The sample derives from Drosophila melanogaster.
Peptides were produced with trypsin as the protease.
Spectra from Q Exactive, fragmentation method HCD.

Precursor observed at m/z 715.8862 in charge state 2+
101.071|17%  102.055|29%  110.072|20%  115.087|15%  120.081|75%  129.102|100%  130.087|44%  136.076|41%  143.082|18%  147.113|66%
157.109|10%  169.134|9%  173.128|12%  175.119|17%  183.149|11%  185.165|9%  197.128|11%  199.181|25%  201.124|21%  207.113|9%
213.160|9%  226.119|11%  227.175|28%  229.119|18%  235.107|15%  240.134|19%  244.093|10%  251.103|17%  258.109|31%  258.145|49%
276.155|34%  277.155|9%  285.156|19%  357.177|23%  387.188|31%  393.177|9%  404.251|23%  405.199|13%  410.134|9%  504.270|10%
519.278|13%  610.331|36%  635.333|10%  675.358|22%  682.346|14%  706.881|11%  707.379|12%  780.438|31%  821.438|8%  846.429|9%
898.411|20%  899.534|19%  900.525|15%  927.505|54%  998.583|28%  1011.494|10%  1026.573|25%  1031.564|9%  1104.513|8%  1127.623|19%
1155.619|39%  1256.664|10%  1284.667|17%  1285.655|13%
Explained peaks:
147.113,y1 +K
276.155,y2 +E
405.199,y3 +E
504.270,y4 +V
821.438,y7 +IGF
610.331,b5
780.438,b7 +IG
927.505,b8 +F
1026.573,b9 +V
1155.619,b10 +E
1284.667,b11 +E
129.102,y1-H2O
130.087,y1-NH3
258.145,y2-H2O
387.188,y3-H2O
1256.664,y11-H2O
998.583,a9
1127.623,a10
706.881,parent-H2O²⁺
707.379,parent-NH3²⁺
201.124,int. DI-CO
229.119,int. DI
244.093,int. QD
357.177,int. LQD
101.071,immonium Q
102.055,immonium E
120.081,immonium F
Hits: {"RPLQDIGFVEEK": "confident, 99%"}
PTMs: none
Calculated mass: 1429.7565 Da
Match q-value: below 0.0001
Organism: Drosophila melanogaster
Observed mass: 1429.758 Da
Stretches of unproven order: R1-D5, I6-G7